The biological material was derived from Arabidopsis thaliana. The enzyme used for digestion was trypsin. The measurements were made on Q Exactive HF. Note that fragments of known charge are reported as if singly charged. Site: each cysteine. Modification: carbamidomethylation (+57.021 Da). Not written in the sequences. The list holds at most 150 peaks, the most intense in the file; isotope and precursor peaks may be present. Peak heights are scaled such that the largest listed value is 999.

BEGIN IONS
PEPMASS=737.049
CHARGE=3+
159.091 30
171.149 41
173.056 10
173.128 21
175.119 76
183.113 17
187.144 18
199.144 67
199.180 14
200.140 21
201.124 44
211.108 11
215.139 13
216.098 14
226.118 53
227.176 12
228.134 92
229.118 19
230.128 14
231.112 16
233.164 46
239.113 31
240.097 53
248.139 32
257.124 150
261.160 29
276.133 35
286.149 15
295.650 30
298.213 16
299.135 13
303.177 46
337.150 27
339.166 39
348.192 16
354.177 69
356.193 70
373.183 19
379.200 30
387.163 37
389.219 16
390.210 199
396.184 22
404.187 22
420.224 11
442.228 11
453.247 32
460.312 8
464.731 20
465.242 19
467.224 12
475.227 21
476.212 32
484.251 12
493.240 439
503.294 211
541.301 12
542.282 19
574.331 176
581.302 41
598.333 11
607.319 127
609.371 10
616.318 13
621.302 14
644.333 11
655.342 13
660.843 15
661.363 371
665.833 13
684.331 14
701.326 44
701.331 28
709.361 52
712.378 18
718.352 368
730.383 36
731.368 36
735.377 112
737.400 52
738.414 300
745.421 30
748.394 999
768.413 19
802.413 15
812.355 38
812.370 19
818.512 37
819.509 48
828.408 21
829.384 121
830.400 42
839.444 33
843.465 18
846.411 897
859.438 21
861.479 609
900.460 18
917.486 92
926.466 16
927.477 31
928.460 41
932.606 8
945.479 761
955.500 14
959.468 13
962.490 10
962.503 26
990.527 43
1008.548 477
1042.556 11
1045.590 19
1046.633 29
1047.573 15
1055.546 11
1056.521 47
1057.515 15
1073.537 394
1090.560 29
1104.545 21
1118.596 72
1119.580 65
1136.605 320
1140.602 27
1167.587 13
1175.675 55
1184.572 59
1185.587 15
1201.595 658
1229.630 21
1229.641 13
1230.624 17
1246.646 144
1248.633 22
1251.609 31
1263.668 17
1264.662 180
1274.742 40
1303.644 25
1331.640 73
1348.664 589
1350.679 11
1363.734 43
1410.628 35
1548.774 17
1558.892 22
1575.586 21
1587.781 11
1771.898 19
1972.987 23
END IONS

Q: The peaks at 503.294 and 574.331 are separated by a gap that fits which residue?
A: For a gap of 71.037, the match is alanine (A), with residue mass 71.037.

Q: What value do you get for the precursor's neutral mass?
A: Applying (m/z − 1.00728) × 3 yields 2208.125 Da.

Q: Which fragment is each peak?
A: y_1 +R = 175.119 | y_2 +Q = 303.177 | y_3 +S = 390.210 | y_4 +L = 503.294 | y_5 +A = 574.331 | y_6 +S = 661.363 | y_7 +S = 748.394 | y_8 +L = 861.479 | y_9 +F = 1008.548 | y_10 +Q = 1136.605 | y_11 +Q = 1264.662 | y_12 +V = 1363.734 | b_4 = 379.200 | b_5 +N = 493.240 | b_7 +PQ = 718.352 | b_8 +Q = 846.411 | b_9 +V = 945.479 | b_10 +Q = 1073.537 | b_11 +Q = 1201.595 | b_12 +F = 1348.664 | b_14 +LS = 1548.774 | y_2-NH3 = 286.149 | y_3-NH3 = 373.183 | y_6-NH3 = 644.333 | y_7-H2O = 730.383 | y_8-H2O = 843.465 | y_10-H2O = 1118.596 | y_10-NH3 = 1119.580 | y_11-H2O = 1246.646 | b_5-H2O = 475.227 | b_5-NH3 = 476.212 | b_7-NH3 = 701.326 | b_8-NH3 = 829.384 | b_9-H2O = 927.477 | b_9-NH3 = 928.460 | b_10-NH3 = 1056.521 | b_11-NH3 = 1184.572 | b_12-NH3 = 1331.640 | a_5 = 465.242 | a_9 = 917.486 | precursor-NH3 3+ = 731.368 | internal LS-CO = 173.128 | internal LS-H2O = 183.113 | internal QV-CO = 200.140 | internal LS = 201.124 | internal SQ = 216.098 | internal PQ = 226.118 | internal QV = 228.134 | internal FL-CO = 233.164 | internal QF-CO = 248.139 | internal QQ = 257.124 | internal FL = 261.160 | internal QF = 276.133 | internal PSN = 299.135 | internal FLS = 348.192 | internal PQQ = 354.177 | internal QQV = 356.193 | internal QFL = 389.219 | internal PQQV = 453.247 | internal QQVQ = 484.251 | internal PQQVQ = 581.302 | internal PPSNPQ = 621.302 | internal PQQVQQ = 709.361 | b_10-NH3 M+1 = 1057.515

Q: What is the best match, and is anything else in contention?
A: PPPSNPQQVQQFLSSALSQR (99%)

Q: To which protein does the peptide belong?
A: Protein ELC (ELC, Q9LHG8), residues 3 to 22.

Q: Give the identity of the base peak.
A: The m/z 748.394 peak is y_7, meaning the last 7 residues (SSALSQR), charge 1+.

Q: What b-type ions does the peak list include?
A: b4, b5, b7, b8, b9, b10, b11, b12 and b14.

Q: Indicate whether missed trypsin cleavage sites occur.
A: Missed sites: 0.